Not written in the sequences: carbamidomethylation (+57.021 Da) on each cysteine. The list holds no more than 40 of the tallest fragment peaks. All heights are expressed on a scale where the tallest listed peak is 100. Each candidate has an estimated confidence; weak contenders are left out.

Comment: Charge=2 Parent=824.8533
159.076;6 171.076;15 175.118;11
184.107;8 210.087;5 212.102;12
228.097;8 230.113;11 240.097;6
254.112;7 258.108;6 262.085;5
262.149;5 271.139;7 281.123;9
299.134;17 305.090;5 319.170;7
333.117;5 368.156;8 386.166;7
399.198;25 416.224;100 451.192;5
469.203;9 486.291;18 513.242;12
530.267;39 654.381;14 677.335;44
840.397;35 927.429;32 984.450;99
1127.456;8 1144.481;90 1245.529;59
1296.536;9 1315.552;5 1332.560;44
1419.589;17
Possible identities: {"AGTSSTCGSYFNPGSR": "secure, 99%"}
PTMs: only the fixed ones; Chemical formula: C67H101N21O26S; Theoretical neutral mass: 1647.6947 Da; Precursor error: -1.6 ppm; Backbone bonds with an ion: 13 of 15; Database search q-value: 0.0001; Observed mass: 1647.692 Da; Cleavage: one end was not made by the enzyme
Annotated peaks: int GT (159.076), y1 (175.118), b3-H2O (212.102), b3 (230.113), int TC (262.085), y2 (262.149), b4-H2O (299.134), int CGS (305.090), y3 (319.170), b5-H2O (386.166), y4-NH3 (399.198), y4 (416.224), y5-NH3 (513.242), y5 (530.267), y6 (677.335), y7 (840.397), y8 (927.429), y9 (984.450), y10-NH3 (1127.456), y10 (1144.481), y11 (1245.529), y12 (1332.560), y13 (1419.589)

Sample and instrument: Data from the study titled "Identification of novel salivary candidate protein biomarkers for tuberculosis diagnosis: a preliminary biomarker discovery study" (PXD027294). The biological source of the sample is Homo sapiens. Sample conditions: material: saliva. Proteins were cut into peptides with trypsin. How were the spectra acquired? On Q Exactive, using HCD.